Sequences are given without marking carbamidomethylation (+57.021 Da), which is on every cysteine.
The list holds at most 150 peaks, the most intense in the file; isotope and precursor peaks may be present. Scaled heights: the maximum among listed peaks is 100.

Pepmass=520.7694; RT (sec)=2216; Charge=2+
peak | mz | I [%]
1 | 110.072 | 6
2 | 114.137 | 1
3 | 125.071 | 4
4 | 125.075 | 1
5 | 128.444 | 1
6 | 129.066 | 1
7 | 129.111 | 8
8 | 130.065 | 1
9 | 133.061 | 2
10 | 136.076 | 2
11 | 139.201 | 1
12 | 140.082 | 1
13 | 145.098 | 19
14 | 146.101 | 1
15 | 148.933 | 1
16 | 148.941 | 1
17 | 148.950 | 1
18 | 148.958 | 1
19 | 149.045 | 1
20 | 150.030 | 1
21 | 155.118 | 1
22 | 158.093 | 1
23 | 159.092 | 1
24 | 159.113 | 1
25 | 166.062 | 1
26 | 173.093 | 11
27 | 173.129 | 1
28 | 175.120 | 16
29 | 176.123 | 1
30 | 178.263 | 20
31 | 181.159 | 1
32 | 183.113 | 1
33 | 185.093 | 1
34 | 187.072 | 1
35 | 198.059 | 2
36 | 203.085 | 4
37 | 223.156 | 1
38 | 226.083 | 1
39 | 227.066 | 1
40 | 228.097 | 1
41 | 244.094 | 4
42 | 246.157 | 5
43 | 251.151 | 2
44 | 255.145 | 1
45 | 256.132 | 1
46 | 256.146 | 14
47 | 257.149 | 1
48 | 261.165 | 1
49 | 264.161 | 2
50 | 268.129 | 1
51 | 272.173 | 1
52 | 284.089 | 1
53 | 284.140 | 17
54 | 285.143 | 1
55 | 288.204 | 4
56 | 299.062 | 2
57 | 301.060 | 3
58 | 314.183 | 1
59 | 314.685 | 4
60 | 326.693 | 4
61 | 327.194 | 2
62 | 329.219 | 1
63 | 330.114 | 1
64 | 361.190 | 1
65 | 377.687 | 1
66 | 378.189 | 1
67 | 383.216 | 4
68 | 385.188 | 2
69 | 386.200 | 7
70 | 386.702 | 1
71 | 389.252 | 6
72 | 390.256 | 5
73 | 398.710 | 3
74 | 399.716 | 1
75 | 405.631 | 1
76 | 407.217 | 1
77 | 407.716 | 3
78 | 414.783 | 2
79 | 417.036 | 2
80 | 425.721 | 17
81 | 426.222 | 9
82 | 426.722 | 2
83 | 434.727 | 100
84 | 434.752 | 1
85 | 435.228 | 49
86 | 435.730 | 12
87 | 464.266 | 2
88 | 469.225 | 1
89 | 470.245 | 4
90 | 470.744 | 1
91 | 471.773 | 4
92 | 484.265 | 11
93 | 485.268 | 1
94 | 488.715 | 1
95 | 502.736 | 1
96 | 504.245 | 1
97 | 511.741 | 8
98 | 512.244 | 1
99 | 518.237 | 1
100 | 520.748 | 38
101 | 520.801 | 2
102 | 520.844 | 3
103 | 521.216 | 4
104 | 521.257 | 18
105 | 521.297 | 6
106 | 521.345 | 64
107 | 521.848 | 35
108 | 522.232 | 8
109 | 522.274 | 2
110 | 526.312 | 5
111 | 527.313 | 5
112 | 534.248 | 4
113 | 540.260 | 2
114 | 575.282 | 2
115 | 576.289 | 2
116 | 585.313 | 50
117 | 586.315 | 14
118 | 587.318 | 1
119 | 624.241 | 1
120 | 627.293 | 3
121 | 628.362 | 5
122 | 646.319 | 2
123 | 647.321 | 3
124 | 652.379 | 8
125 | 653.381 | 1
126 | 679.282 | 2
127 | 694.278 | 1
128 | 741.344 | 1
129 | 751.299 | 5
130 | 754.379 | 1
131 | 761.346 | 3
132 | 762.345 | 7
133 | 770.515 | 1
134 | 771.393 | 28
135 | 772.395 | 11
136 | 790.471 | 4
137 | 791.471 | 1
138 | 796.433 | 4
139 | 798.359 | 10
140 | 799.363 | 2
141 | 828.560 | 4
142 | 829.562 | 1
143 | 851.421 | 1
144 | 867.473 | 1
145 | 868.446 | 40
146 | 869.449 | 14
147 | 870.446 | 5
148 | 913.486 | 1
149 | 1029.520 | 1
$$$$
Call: TAPWTTHAR
Confidence in the match: 99%
Calculated mass: 1039.5199 Da; Precursor mass error: +4.1 ppm; Matched intensity: 53%; Backbone bonds with an ion: 8 of 8; Protein match: Heme A synthase (ctaA, Q2K9W9); Measured neutral mass: 1039.524 Da; Residues whose order the peaks leave open: none
Fragment ions: 110.072 (immonium H), 145.098 (a2), 146.101 (a2 isotope), 158.093 (y1-NH3), 159.092 (immonium W), 173.093 (b2), 175.120 (y1), 176.123 (y1 isotope), 246.157 (y2), 256.146 (PW-CO internal), 257.149 (PW-CO internal isotope), 284.140 (PW internal), 285.143 (PW internal isotope), 377.687 (y6-NH3++), 378.189 (y6-NH3++ isotope), 383.216 (y3), 385.188 (PWT internal), 386.200 (y6++), 386.702 (y6++ isotope), 425.721 (y7-H2O++), 426.222 (y7-H2O++ isotope), 426.722 (y7-H2O++ 2nd isotope), 434.727 (y7++), 435.228 (y7++ isotope), 435.730 (y7++ 2nd isotope), 470.245 (y8++), 470.744 (y8++ isotope), 484.265 (y4), 485.268 (y4 isotope), 585.313 (y5), 586.315 (y5 isotope), 587.318 (y5 2nd isotope), 771.393 (y6), 772.395 (y6 isotope), 851.421 (y7-NH3), 868.446 (y7), 869.449 (y7 isotope), 870.446 (y7 2nd isotope)
Probable second peptide in the scan: DQGNSAYMR, 2+, precursor 521.23. Ions: 244.094 (b2), 469.225 (y3), 540.260 (y4), 627.293 (y5), 798.359 (y7)

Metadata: Source species: Rhizobium etli CFN 42. Recorded for this sample: strain: CFN42; material: bacteroids from root nodules; setting: symbiosis with Phaseolus vulgaris; time: 18 days post-inoculation. Proteins were digested with trypsin. Instrument: LTQ, HCD.